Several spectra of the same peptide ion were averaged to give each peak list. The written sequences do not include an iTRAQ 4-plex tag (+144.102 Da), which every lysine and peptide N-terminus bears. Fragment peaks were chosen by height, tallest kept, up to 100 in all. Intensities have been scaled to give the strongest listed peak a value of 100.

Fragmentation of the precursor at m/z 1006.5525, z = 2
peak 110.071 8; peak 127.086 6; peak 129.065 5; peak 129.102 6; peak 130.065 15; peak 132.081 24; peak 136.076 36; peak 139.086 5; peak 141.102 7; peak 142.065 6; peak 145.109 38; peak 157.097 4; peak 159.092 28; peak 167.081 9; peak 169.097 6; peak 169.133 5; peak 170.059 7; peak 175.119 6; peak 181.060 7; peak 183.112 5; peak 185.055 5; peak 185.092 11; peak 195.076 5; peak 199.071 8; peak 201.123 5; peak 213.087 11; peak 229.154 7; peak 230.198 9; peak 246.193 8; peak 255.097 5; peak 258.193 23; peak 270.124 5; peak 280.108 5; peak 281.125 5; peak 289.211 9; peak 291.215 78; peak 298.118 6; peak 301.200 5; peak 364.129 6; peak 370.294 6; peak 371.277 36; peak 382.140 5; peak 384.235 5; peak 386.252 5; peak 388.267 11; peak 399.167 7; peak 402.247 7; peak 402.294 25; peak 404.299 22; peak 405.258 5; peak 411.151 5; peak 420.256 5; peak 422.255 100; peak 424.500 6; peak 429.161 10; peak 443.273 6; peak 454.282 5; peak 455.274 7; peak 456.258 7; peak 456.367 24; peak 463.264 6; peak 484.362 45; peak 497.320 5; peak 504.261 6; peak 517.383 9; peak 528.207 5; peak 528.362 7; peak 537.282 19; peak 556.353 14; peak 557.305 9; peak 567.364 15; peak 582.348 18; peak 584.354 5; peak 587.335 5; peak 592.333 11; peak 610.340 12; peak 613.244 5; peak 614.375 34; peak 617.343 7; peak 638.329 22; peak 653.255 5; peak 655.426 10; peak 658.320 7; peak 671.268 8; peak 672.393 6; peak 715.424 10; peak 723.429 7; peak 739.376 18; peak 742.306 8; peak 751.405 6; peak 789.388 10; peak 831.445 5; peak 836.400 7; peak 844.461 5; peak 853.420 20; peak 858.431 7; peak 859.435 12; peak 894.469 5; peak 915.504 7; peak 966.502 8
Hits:
* ILLPSNYTLNTTDMK	0.99
Molecular formula: C84[13C]6H150N20[15N]2O27S
Calculated mass: 2011.0903 Da
Intensity explained: 41%
Peak assignments:
422.255 y(2)
291.215 y(1)
484.362 b(3)
145.109 intact tag
136.076 Imm-Y
371.277 b(2)
456.367 a(3)
258.193 b(1)
638.329 y(4)
853.420 y(6)
537.282 y(3)
739.376 y(5)
230.198 a(1)
966.502 y(7)
836.400 y(6)-NH3

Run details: Sampled organism(s): Plasmodium falciparum. Acquired with HCD fragmentation.